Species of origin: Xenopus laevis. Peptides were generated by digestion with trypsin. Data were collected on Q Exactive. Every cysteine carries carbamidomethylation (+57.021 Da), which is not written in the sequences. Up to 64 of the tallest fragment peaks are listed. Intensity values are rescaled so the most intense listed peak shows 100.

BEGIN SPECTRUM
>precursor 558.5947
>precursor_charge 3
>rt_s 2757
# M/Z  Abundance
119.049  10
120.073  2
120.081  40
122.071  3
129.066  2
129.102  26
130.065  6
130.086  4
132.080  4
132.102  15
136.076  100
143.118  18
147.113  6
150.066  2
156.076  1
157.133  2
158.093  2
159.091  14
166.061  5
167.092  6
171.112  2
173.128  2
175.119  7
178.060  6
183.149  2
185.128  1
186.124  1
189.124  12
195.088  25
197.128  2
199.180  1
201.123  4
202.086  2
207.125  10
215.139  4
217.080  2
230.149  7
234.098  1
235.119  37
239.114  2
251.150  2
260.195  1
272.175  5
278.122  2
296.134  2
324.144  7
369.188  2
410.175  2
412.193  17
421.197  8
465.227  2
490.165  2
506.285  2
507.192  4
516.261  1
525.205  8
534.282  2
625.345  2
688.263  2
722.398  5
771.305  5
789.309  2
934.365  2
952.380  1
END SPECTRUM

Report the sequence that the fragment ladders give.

Precursor at m/z 558.5947 and 3+, hence neutral mass 1672.762 Da.

Start at 19.018 (water plus a proton) and follow the y series from the C-terminus:
y1 132.102: +113.084 = L/I
y2 189.124: +57.022 = G
y(n) 625.345: +436.221 = an unassigned stretch
y(n) 722.398: +97.053 = P
Interval from the last y ion to the full peptide (MH+): 951.37 = an unassigned stretch

Take a proton (1.007) as the start and read the b series from the N-terminus:
b2 195.088: +194.081 = a gap that fits G + H (order open)
b3 296.134: +101.046 = T
b4 410.175: +114.041 = N
b5 525.205: +115.030 = D
b6 688.263: +163.058 = Y
b7 789.309: +101.046 = T
b8 952.380: +163.071 = Y

So far the sequence reads (194.081 Da)TNDYTYP(436.221 Da)GL, with masses in place of the unread parts. I and L are not distinguished.

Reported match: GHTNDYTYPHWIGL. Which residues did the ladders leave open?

Gap 194.081 -> GH (194.080)
Gap 436.221 -> HWI (436.222)
Peptide mass: 1672.763 Da (calculated).

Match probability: 0.99
Matched peaks: 132.102 is y1, 189.124 is y2, 625.345 is y5, 722.398 is y6, 195.088 is b2, 296.134 is b3, 410.175 is b4, 525.205 is b5, 688.263 is b6, 789.309 is b7, 952.380 is b8, 171.112 is y2-H2O, 278.122 is b3-H2O, 507.192 is b5-H2O, 771.305 is b7-H2O, 934.365 is b8-H2O, 167.092 is a2, 207.125 is internal PH-CO, 235.119 is internal PH, 239.114 is internal HT, 324.144 is internal HW, 421.197 is internal PHW, 534.282 is internal PHWI, 136.076 is imm. Y, 159.091 is imm. W